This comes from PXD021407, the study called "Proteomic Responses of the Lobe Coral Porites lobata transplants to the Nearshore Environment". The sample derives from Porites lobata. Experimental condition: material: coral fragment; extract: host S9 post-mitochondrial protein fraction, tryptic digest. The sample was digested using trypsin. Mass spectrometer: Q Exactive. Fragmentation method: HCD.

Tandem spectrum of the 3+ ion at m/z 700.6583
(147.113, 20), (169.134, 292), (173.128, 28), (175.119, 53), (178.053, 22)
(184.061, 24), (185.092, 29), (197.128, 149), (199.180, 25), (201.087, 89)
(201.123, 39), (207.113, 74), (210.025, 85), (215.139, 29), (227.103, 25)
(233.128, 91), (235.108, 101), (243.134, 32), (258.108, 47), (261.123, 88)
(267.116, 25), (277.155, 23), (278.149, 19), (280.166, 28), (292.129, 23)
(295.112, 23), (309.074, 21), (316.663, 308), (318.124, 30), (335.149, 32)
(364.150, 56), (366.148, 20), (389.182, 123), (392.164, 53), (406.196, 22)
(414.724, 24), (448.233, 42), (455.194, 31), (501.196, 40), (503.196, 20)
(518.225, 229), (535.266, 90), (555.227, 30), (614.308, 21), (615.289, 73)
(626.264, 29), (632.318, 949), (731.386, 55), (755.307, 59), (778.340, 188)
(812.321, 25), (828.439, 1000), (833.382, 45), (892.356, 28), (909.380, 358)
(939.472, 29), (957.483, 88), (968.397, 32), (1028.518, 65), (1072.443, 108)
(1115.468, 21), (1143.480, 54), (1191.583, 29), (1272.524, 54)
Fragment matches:
int. PV-CO 169.134
int. SI-CO 173.128
y1 175.119
int. PS 185.092
int. PV 197.128
int. AE 201.087
int. SI 201.123
int. YA-CO 207.113
int. EP 227.103
a2 233.128
int. YA 235.108
int. QE 258.108
b2 261.123
int. YM-CO 267.116
int. YQ 292.129
int. YM 295.112
y5++ 316.663
y2-NH3 318.124
y2 335.149
int. YAE 364.150
int. MYA 366.148
b3 389.182
int. PYM 392.164
y7++ 414.724
y3 448.233
b4-NH3 501.196
b4 518.225
y4 535.266
int. PYMY 555.227
y5-H2O 614.308
int. PYMYA 626.264
y5 632.318
y6 731.386
int. PYMYAE 755.307
b6 778.340
y7 828.439
b7-NH3 892.356
b7 909.380
y8-H2O 939.472
y8 957.483
y9 1028.518
b8 1072.443
b9 1143.480
y10 1191.583
b10 1272.524
First choice: PYQEPYMYAEPVPSIC(+57.02)R, probability 99%
PTMs: carbamidomethylation on C16; Formula: C95H138N22O28S2; Monoisotopic mass: 2098.9492 Da; Error: +1.8 ppm; Share of listed intensity explained: 90%; Cleavages seen: 14 of 16; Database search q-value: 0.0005; Protein: Alpha-glucosidase (PLOB_00004535, A0ABN8N9R5); Protein positions: 642-658; Protein's organism: Porites lobata; Neutral mass: 2098.953 Da